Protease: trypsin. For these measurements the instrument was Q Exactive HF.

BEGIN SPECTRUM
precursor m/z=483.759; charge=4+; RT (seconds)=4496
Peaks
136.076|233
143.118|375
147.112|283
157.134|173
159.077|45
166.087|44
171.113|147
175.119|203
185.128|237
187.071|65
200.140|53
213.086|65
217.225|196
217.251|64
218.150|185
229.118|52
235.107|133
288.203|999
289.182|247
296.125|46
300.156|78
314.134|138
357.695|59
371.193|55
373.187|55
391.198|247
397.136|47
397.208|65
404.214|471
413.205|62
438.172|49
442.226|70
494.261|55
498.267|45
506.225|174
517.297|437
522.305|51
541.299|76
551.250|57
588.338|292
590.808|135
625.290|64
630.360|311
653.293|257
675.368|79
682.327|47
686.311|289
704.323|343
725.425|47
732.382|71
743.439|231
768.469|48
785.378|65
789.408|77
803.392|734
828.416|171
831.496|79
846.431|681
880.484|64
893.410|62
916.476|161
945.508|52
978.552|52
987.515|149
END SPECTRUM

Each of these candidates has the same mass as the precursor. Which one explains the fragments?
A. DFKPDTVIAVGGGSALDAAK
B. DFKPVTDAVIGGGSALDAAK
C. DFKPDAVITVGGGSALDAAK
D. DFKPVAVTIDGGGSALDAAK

DFKPDTVIAVGGGSALDAAK, option A. Ion matches (b and y): 16 for A, 12 for B, 14 for C and 11 for D.

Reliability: very strong
Interpreted peaks: 143.118 = AV-CO internal; 147.112 = y1; 157.134 = IA-CO internal; 159.077 = SA internal; 171.113 = AV internal; 185.128 = IA internal; 187.071 = DA internal; 200.140 = y2-H2O; 213.086 = PD internal; 218.150 = y2; 229.118 = LD internal; 235.107 = a2; 296.125 = PDT-H2O internal; 300.156 = ALD internal; 314.134 = PDT internal; 357.695 = y8-H2O^2; 371.193 = ALDA internal; 373.187 = b3-H2O; 391.198 = b3; 404.214 = y4; 413.205 = PDTV internal; 442.226 = KPDT internal; 494.261 = b9^2; 517.297 = y5; 588.338 = y6; 675.368 = y7; 686.311 = b6-H2O; 704.323 = b6; 732.382 = y8; 785.378 = b7-H2O; 789.408 = y9; 803.392 = b7; 828.416 = y10-H2O; 846.431 = y10; 916.476 = b8; 945.508 = y11; 987.515 = b9